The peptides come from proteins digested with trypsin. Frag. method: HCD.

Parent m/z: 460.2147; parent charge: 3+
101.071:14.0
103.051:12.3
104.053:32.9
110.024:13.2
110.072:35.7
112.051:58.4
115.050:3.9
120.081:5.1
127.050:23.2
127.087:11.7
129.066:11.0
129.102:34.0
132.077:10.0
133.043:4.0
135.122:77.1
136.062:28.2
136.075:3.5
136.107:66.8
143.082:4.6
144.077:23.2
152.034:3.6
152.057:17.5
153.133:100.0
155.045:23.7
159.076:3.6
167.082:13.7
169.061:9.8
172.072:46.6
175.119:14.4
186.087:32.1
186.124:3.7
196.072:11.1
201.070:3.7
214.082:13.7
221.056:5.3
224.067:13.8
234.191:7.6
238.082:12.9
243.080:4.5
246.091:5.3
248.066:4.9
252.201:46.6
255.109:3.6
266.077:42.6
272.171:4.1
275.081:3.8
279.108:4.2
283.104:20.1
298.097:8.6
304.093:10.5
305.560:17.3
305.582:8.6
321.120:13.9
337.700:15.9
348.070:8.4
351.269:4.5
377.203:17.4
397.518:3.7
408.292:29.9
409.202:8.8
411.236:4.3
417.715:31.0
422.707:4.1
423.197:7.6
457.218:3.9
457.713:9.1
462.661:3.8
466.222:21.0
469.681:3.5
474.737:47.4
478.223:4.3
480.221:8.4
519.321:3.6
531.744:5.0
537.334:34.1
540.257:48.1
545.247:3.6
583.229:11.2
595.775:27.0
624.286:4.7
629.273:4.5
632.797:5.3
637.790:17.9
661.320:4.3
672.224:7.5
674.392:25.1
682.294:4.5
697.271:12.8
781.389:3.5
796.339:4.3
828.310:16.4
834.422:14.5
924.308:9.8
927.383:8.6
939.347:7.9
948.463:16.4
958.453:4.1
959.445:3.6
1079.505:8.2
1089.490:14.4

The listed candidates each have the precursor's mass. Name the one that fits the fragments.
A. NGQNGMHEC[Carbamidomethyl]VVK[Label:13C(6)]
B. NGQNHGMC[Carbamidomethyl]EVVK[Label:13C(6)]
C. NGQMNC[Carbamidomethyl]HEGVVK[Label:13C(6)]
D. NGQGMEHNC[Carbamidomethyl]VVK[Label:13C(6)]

(C)
Count the b and y ions that match: 7 for A, 7 for B, 15 for C and 7 for D.

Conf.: 99%
What each peak is: 101.071 immonium Q; 104.053 immonium M; 110.072 immonium H; 133.043 immonium C(cam); 135.122 y1-H2O; 136.107 y1-NH3; 144.077 a2; 153.133 y1; 155.045 b2-NH3; 172.072 b2; 186.087 int. GQ; 234.191 y2-H2O; 246.091 int. MN; 252.201 y2; 275.081 int. NC[Carbamidomethyl]; 283.104 b3-NH3; 298.097 int. C[Carbamidomethyl]H; 337.700 y6²⁺; 351.269 y3; 408.292 y4; 409.202 y7-NH3²⁺; 417.715 y7²⁺; 423.197 int. HEGV; 466.222 y8-NH3²⁺; 474.737 y8²⁺; 519.321 y5-H2O; 531.744 y9-NH3²⁺; 537.334 y5; 540.257 y9²⁺; 595.775 y10-NH3²⁺; 624.286 y11-NH3²⁺; 632.797 y11²⁺; 674.392 y6; 834.422 y7; 948.463 y8; 1079.505 y9